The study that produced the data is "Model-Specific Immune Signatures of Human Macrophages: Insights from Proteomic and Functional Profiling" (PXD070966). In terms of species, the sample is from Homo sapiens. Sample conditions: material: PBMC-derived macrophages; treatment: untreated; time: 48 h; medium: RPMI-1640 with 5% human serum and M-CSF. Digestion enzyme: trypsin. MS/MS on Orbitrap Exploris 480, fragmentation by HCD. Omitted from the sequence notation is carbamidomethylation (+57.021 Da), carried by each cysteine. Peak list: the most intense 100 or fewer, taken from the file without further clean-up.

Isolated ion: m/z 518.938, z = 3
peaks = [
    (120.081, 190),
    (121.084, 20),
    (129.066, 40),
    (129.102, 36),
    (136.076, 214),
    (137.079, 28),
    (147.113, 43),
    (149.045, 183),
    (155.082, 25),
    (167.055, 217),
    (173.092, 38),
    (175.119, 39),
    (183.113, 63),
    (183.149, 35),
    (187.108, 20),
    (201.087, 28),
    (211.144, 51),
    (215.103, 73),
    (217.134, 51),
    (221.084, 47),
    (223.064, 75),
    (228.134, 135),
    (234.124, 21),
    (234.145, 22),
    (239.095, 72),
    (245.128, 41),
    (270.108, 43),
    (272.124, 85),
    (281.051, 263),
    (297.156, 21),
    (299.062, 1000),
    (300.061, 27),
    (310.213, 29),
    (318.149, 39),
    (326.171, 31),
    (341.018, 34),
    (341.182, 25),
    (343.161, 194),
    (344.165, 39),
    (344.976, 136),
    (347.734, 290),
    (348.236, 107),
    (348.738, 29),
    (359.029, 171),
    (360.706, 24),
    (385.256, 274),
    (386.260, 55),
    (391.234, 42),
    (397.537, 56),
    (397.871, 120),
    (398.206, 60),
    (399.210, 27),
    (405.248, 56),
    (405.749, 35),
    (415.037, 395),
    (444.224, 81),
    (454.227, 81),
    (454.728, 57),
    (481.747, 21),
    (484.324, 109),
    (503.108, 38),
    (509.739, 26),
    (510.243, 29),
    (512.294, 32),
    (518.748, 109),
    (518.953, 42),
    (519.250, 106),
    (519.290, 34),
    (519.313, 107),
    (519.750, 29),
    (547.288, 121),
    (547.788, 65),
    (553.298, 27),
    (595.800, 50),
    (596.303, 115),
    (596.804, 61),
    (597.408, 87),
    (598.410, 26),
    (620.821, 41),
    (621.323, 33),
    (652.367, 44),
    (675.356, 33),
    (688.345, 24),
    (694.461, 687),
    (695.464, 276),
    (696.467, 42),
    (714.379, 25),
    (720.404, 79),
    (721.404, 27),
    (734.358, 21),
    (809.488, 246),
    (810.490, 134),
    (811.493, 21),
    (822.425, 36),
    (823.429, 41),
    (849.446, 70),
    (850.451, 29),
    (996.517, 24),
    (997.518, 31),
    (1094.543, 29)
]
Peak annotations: 175.119 is y1 +R; 454.227 is b4; 822.425 is b7 +RPD; 245.128 is y2-NH3; 297.156 is b5-NH3++
Rank 1: QDPLRPDTWLASR, uncertain
Precursor neutral mass: 1553.792 Da